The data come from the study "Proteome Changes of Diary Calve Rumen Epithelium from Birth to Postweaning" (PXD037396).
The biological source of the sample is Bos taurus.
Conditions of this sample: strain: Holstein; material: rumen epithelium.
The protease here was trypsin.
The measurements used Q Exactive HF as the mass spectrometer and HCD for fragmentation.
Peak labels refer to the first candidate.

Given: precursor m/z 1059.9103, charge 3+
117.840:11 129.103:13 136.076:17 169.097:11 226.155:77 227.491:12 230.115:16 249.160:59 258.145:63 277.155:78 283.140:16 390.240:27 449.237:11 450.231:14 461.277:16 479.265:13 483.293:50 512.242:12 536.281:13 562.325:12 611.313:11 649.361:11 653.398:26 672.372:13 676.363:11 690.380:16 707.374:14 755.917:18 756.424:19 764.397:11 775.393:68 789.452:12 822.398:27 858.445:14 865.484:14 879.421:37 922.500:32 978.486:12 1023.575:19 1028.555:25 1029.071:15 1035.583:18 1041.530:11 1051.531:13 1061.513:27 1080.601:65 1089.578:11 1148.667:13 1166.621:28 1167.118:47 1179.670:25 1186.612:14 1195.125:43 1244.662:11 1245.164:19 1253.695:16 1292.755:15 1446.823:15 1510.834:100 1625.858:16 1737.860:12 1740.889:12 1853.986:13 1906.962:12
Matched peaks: y3 (258.15), y5 (483.29), y7 (653.40), y9 (865.48), y10 (922.50), y11 (1035.58), y12 (1148.67), y16 (1510.83), y16++ (755.92), y17 (1625.86), y18 (1740.89), y19 (1853.99), y22++ (1089.58), y24++ (1166.62), y25++ (1195.13), y26++ (1244.66), b2 (277.16), b3 (390.24), b4 (461.28), b5 (562.33), b6 (690.38), b7 (789.45), y25-NH3++ (1186.61), b6-H2O (672.37), a2 (249.16), internal PA (169.10), internal PK (226.16), internal TQ (230.12), internal GPQ (283.14), internal PGPQV (479.27), Y immonium (136.08), y16++ 13C (756.42), y24++ 13C (1167.12), y26++ 13C (1245.16)
Candidate: YIIATQVGPGPQVLDDPGAHLLGPDGLPKPAA
Confidence: 90%
Modified residues: none; Elemental formula: C145H229N37O43; Precursor error: +6.9 ppm; Explained intensity: 63%; Protein match: Diphosphomevalonate decarboxylase (MVD, Q0P570); Observed mass: 3176.709 Da; Stretches of unproven order: Y1-I2, P9-G10, P11-V13, P17-H20, P24-D25, G26-L27, P28-K29, P30-A32